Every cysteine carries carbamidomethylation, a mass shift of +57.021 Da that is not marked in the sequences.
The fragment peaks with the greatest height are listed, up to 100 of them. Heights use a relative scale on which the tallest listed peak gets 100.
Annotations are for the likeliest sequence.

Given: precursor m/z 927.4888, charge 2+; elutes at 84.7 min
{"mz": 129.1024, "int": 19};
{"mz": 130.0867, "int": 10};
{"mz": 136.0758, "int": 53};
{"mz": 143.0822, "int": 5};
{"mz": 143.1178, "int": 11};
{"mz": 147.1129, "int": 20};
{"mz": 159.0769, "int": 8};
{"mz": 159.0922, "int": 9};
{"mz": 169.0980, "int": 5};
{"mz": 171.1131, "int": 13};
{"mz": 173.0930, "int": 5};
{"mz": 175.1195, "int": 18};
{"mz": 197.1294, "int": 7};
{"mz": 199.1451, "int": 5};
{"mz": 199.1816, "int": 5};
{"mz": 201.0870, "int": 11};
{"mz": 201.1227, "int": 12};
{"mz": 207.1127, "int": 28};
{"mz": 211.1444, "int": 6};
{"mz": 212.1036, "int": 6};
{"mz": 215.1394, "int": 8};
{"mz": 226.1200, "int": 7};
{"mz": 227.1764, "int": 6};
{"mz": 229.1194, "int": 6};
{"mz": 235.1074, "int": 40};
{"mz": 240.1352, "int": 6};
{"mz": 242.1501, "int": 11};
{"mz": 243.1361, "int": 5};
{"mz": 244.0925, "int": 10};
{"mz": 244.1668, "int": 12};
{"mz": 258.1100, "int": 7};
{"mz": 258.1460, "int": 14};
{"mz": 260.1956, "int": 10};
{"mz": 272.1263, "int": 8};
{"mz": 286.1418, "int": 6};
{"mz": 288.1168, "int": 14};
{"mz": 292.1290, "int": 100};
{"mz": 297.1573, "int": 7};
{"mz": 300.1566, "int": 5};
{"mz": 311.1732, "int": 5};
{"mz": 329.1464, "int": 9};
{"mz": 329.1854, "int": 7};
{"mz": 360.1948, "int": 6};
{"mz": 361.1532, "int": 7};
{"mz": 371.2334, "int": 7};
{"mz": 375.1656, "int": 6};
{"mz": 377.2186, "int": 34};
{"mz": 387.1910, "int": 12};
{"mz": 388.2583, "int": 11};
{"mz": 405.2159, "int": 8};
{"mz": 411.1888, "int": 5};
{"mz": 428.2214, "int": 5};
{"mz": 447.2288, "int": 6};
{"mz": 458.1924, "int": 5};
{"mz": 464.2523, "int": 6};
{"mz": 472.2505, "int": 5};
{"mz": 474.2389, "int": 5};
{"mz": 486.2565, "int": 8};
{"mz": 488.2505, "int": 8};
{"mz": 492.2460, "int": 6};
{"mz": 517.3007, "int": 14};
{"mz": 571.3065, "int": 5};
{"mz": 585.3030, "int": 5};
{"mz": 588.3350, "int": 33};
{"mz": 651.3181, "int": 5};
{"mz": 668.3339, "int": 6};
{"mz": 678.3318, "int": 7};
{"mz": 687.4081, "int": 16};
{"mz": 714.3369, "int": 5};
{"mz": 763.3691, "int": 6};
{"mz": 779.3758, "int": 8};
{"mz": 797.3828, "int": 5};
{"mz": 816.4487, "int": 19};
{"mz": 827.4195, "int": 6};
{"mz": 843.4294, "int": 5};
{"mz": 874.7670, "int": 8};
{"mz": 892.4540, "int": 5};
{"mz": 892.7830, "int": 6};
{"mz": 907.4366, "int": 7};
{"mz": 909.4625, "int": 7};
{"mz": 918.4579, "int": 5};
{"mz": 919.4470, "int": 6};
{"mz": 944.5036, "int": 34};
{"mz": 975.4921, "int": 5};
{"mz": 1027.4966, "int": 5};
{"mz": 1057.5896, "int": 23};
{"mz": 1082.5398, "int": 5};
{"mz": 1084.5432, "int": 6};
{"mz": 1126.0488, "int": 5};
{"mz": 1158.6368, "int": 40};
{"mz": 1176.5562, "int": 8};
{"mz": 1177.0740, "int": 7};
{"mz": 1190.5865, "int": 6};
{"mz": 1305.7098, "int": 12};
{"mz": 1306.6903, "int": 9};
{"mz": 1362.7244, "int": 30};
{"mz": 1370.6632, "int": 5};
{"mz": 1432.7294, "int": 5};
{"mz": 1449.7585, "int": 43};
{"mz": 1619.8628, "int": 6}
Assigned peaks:
* 147.11 = y1 +K
* 260.20 = y2 +I
* 388.26 = y3 +Q
* 517.30 = y4 +E
* 588.34 = y5 +A
* 687.41 = y6 +V
* 816.45 = y7 +E
* 944.50 = y8 +Q
* 1057.59 = y9 +I
* 1158.64 = y10 +T
* 1305.71 = y11 +F
* 1362.72 = y12 +G
* 1449.76 = y13 +S
* 1619.86 = y15 +GL
* 235.11 = b2 +YA
* 292.13 = b3 +G
* 405.22 = b4 +L
* 492.25 = b5 +S
* 797.38 = b8 +GFT
* 129.10 = y1-H2O
* 130.09 = y1-NH3
* 371.23 = y3-NH3
* 571.31 = y5-NH3
* 1432.73 = y13-NH3
* 474.24 = b5-H2O
* 678.33 = b7-H2O
* 779.38 = b8-H2O
* 892.45 = b9-H2O
* 207.11 = a2
* 377.22 = a4
* 464.25 = a5
* 143.12 = int GL-CO
* 171.11 = int GL
* 173.09 = int AE-CO
* 197.13 = int TI-H2O
* 201.09 = int AE
* 201.12 = int LS
* 215.14 = int TI
* 229.12 = int EV
* 240.14 = int GLS-H2O
* 242.15 = int IQ
* 258.11 = int QE
* 258.15 = int GLS
* 300.16 = int EVA
* 329.15 = int AEQ
* 136.08 = imm Y
Top candidate: YAGLSGFTIQEVAEQIK
Confidence in the match: 99%
Chemical formula: C84H132N20O27; Monoisotopic mass: 1852.9571 Da; Error: +3.2 ppm; Bond coverage: 15 of 16; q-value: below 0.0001; From protein: Enoyl-(Acyl carrier protein) reductase (Esi_0036_0144, D8LLF7); Position in protein: 153-169; Taxon: Ectocarpus siliculosus; Stretches of unproven order: Y1-A2

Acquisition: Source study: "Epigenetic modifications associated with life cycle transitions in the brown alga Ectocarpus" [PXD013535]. The biological material was derived from Ectocarpus siliculosus. Sample conditions: strain: Ec32; material: histones from isolated nuclei; extract: acid-extracted histones, SDS-PAGE gel band, protease digest. Protease: trypsin. Which instrument and fragmentation? Q Exactive HF-X and HCD.